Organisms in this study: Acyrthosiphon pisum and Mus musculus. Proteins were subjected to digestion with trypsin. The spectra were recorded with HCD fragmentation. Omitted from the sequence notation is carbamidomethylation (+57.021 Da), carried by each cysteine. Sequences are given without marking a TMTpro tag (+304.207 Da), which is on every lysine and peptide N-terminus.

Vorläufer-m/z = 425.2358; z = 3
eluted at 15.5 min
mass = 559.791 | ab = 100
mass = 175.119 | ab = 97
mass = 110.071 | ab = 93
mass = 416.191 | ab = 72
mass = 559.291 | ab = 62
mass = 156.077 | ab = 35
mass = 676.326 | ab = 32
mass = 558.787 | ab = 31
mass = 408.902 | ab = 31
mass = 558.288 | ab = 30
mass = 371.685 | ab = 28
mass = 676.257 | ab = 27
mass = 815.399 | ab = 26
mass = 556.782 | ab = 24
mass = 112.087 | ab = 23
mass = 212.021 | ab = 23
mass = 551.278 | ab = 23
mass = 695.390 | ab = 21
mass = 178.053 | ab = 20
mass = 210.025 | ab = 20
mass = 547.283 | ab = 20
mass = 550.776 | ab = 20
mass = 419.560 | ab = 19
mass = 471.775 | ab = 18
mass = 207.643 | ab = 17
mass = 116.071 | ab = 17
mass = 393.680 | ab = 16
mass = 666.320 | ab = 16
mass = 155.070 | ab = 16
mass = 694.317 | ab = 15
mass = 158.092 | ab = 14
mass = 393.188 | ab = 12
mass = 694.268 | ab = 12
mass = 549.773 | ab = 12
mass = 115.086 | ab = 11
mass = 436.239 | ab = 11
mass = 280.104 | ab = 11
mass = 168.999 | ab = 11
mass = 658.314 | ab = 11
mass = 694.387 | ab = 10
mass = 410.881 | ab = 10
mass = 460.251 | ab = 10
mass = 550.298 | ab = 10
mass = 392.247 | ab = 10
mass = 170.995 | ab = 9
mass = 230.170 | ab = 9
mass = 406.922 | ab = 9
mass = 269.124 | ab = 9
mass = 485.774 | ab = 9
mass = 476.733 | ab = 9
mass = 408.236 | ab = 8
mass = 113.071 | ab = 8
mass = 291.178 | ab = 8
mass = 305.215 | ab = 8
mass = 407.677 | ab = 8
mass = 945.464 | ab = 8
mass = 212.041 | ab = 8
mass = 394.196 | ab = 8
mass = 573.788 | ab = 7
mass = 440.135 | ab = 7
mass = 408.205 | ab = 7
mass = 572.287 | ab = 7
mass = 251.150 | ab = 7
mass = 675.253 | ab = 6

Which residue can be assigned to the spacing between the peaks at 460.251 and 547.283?
Taking the difference yields 87.032, in agreement with serine (S), residue mass 87.032.

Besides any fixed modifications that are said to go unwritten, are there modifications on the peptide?
None to report.

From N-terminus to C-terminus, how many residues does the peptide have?
Length: 8 residues.

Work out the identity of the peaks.
175.12 → y1
460.25 → y4
547.28 → y5
676.33 → y6
436.24 → b5 2+
485.77 → b6 2+
550.30 → b7 2+
158.09 → y1-NH3
658.31 → y6-H2O
815.40 → y7-NH3
408.21 → y7-NH3 2+
291.18 → b2-NH3 2+
419.56 → parent-NH3 3+
110.07 → imm H
112.09 → imm R-NH3
305.22 → cleaved tag

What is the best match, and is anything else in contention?
HRESGVER, 0.99

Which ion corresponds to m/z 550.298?
Peak m/z 550.298 -> b7 2+: the first 7 residues (HRESGVE), charge 2+.

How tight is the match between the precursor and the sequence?
The expected m/z is 425.2359, making the error -0.3 ppm.